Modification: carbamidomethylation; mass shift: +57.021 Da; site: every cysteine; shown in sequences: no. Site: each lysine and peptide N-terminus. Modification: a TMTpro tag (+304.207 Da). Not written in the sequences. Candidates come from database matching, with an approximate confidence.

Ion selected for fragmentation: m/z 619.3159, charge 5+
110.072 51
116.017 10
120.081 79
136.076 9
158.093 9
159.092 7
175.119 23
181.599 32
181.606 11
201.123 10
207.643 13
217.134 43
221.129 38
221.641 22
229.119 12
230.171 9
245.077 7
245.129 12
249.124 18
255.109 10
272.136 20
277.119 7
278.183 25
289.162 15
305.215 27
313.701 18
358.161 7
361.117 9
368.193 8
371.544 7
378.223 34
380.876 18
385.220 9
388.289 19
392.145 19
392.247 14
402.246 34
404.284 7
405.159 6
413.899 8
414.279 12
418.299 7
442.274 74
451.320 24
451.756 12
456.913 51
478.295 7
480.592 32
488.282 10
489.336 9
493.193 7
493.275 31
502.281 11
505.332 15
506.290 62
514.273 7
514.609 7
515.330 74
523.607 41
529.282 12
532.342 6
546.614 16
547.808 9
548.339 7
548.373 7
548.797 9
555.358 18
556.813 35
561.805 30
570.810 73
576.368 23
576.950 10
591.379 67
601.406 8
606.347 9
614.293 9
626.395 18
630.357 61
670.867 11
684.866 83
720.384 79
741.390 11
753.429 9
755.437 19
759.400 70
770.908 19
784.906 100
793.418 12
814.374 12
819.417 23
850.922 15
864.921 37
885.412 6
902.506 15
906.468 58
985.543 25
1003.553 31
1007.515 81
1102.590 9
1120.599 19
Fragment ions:
ion	m/z
b11++	784.906
b9++	684.866
y8	1007.515
b10++	720.384
imm. F	120.081
y4	515.330
b1	442.274
b7++	570.810
y6	759.400
y5	630.357
y7	906.468
b9+++	456.913
imm. H	110.072
int(PF-CO)	217.134
b11+++	523.607
int(FT-CO)	221.129
b12++	864.921
b4++	378.223
y3	402.246
b10+++	480.592
b6-H2O++	493.275
b6	1003.553
b7-H2O++	561.805
cleaved tag	305.215
b2++	278.183
b6-H2O	985.543
y1	175.119
b1++	221.641
y2-NH3	272.136
y9	1120.599
b4	755.437
int(FED)	392.145
b2	555.358
b3++	313.701
b3	626.395
int(FT)	249.124
b7+++	380.876
y2	289.162
b5	902.506
a1	414.279
b5++	451.756
int(PF)	245.129
int(VE)	229.119
b6++	502.281
y6-H2O	741.390
b12+++	576.950
int(VE-CO)	201.123
int(AEC)	361.117
y1-NH3	158.093
y3-NH3	385.220
y9-H2O	1102.590
b8+++	413.899
int(ED)	245.077
int(EF)	277.119
int(EDL)	358.161
int(TFED)	493.193
int(CPF)	405.159
Best candidate: HLAEFTHVEAECPFLTFEDLLNR
Match confidence: high, 99%
PTMs: only the fixed ones
Formula: C134[13C]7H211N33[15N]2O41S
Mass error: +1.1 ppm
Explained intensity: 74%
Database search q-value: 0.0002
Source protein: Asparagine--tRNA ligase, cytoplasmic (Nars1, Q8BP47)
Residues: 342-364
Species: Mus musculus
Neutral mass: 3091.543 Da

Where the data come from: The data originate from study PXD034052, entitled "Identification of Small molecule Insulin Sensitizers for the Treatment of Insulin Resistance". The specimen is from Mus musculus. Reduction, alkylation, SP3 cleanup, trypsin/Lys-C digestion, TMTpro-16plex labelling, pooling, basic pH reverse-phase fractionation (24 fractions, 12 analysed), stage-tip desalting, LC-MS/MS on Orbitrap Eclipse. Recorded for this sample: multiplex: pooled TMTpro-16plex channels of mixed experimental conditions. Proteolysis: trypsin. The spectra come from Orbitrap Eclipse, and fragmentation was by HCD.